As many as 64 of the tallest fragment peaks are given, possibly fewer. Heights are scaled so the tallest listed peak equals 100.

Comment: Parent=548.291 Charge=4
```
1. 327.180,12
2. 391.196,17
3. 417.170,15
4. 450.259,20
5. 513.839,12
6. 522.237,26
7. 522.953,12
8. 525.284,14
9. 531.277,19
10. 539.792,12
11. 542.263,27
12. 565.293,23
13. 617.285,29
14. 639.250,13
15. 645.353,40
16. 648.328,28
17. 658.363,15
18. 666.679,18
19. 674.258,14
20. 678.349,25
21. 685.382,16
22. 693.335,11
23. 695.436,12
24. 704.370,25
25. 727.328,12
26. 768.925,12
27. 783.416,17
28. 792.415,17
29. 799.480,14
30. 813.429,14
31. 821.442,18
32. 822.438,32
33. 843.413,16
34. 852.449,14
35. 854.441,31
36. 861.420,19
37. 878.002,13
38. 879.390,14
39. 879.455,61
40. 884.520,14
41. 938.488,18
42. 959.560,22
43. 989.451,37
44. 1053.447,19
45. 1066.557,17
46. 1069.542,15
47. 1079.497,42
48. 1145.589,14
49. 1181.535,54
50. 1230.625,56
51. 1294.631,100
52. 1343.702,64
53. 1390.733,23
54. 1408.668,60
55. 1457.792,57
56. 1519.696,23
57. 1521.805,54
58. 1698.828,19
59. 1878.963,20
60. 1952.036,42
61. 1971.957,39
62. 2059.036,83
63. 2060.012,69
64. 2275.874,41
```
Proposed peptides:
1. LNSGLGQLILKEEM[Oxidation]EKESR [0.90]
Modified residues: oxidation on M14
Elemental formula: C92H160N26O33S
Cleavages seen: 7 of 18
Protein: Actin-binding LIM protein 1 (ABLIM1, O14639)
Protein's organism: Homo sapiens
Neutral mass: 2189.135 Da
Explained peaks:
```
1. 327.180,12 ?
2. 391.196,17 y3
3. 417.170,15 ?
4. 450.259,20 ?
5. 513.839,12 ?
6. 522.237,26 ?
7. 522.953,12 ?
8. 525.284,14 ?
9. 531.277,19 ?
10. 539.792,12 ?
11. 542.263,27 ?
12. 565.293,23 ?
13. 617.285,29 ?
14. 639.250,13 ?
15. 645.353,40 ?
16. 648.328,28 y5
17. 658.363,15 ?
18. 666.679,18 ?
19. 674.258,14 ?
20. 678.349,25 ?
21. 685.382,16 ?
22. 693.335,11 ?
23. 695.436,12 ?
24. 704.370,25 y11^2+
25. 727.328,12 ?
26. 768.925,12 ?
27. 783.416,17 ?
28. 792.415,17 ?
29. 799.480,14 ?
30. 813.429,14 ?
31. 821.442,18 ?
32. 822.438,32 ?
33. 843.413,16 ?
34. 852.449,14 ?
35. 854.441,31 ?
36. 861.420,19 ?
37. 878.002,13 ?
38. 879.390,14 ?
39. 879.455,61 ?
40. 884.520,14 ?
41. 938.488,18 y16^2+
42. 959.560,22 ?
43. 989.451,37 y8-CH4SO
44. 1053.447,19 y8
45. 1066.557,17 ?
46. 1069.542,15 ?
47. 1079.497,42 ?
48. 1145.589,14 ?
49. 1181.535,54 y9
50. 1230.625,56 y10-CH4SO
51. 1294.631,100 y10
52. 1343.702,64 y11-CH4SO
53. 1390.733,23 ?
54. 1408.668,60 ?
55. 1457.792,57 ?
56. 1519.696,23 ?
57. 1521.805,54 ?
58. 1698.828,19 ?
59. 1878.963,20 ?
60. 1952.036,42 b18-CH4SO
61. 1971.957,39 ?
62. 2059.036,83 y18-H2O
63. 2060.012,69 y18-NH3
64. 2275.874,41 ?
```

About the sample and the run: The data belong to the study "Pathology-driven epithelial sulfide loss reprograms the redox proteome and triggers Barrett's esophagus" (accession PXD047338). Source organism: Homo sapiens. The protease used was trypsin. Measured on timsTOF Pro 2.